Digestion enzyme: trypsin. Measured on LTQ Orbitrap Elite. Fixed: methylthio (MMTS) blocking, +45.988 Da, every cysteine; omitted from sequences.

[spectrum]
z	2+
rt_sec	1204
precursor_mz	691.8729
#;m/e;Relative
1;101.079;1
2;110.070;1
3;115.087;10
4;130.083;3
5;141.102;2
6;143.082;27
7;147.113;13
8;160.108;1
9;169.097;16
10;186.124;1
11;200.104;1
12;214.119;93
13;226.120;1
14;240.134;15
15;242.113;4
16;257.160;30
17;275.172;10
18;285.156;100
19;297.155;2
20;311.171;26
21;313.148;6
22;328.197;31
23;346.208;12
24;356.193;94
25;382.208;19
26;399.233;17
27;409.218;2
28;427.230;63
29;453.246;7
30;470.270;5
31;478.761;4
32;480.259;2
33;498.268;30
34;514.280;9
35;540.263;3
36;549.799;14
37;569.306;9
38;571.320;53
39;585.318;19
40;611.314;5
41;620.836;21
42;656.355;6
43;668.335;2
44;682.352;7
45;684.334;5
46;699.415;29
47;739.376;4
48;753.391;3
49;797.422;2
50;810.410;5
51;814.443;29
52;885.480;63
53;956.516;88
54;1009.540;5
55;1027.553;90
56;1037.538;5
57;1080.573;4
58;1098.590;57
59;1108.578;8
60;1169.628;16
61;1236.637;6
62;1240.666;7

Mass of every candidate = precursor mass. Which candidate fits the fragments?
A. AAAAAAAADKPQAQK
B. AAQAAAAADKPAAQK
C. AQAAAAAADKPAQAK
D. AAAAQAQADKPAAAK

A, peptide AAAAAAAADKPQAQK.

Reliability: 99%
Fragment matches: a2 = 115.087; b2 = 143.082; y1 = 147.113; a3 = 186.124; int(QA) = 200.104; b3 = 214.119; int(PQ) = 226.120; y2-H2O = 257.160; y2 = 275.172; b4 = 285.156; int(PQA) = 297.155; y3-H2O = 328.197; y3 = 346.208; b5 = 356.193; a6 = 399.233; b6-H2O = 409.218; b6 = 427.230; a7 = 470.270; y9++ = 478.761; b7-H2O = 480.259; b7 = 498.268; y10++ = 514.280; y11++ = 549.799; b8 = 569.306; y5 = 571.320; y12++ = 585.318; y13++ = 620.836; y14++ = 656.355; b9 = 684.334; y6 = 699.415; y7-NH3 = 797.422; y7 = 814.443; y8 = 885.480; y9 = 956.516; y10-H2O = 1009.540; y10 = 1027.553; b12 = 1037.538; y11-H2O = 1080.573; y11 = 1098.590; b13 = 1108.578; y12 = 1169.628; b14 = 1236.637; y13 = 1240.666